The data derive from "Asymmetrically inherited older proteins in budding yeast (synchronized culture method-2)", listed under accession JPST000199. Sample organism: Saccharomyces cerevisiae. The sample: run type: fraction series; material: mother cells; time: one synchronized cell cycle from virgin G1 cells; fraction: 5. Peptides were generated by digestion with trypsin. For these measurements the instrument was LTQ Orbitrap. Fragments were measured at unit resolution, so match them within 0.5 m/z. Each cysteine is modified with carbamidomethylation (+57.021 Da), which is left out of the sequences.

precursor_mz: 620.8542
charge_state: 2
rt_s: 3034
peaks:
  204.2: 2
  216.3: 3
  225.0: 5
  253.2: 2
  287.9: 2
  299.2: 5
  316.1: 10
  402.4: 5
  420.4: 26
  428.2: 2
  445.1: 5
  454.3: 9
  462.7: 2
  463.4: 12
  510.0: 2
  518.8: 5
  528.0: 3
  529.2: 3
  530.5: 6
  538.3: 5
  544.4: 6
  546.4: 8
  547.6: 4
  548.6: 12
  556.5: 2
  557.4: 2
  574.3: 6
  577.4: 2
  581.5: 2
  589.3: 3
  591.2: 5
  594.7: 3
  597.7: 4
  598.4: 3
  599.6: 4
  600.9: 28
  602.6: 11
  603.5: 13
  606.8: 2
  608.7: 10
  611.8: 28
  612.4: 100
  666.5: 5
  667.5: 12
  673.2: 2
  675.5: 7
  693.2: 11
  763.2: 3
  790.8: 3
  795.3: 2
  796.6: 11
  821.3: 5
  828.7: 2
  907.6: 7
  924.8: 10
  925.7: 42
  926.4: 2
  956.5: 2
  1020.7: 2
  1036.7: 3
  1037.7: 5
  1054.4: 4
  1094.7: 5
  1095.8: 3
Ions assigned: 316.1 (b(2)), 420.4 (y(4)), 445.1 (b(3)), 454.3 (y(8)-H2O++), 463.4 (y(8)++), 574.3 (b(4)), 611.8 (prec-H2O++), 667.5 (y(6)), 796.6 (y(7)), 821.3 (b(6)), 907.6 (y(8)-H2O), 925.7 (y(8)), 1036.7 (y(9)-H2O), 1037.7 (y(9)-NH3)
Likeliest peptide: WEEELK(+6.02)PLGK(+6.02), high, 99%
PTMs: a heavy SILAC label on K6 and a heavy SILAC label on K10 | Elemental formula: C45[13C]12H89N13O17 | Error: +2.9 ppm | Matched intensity: 34% | Taxon: Saccharomyces cerevisiae | Stretches of unproven order: W1-E2, L5-K6, P7-K10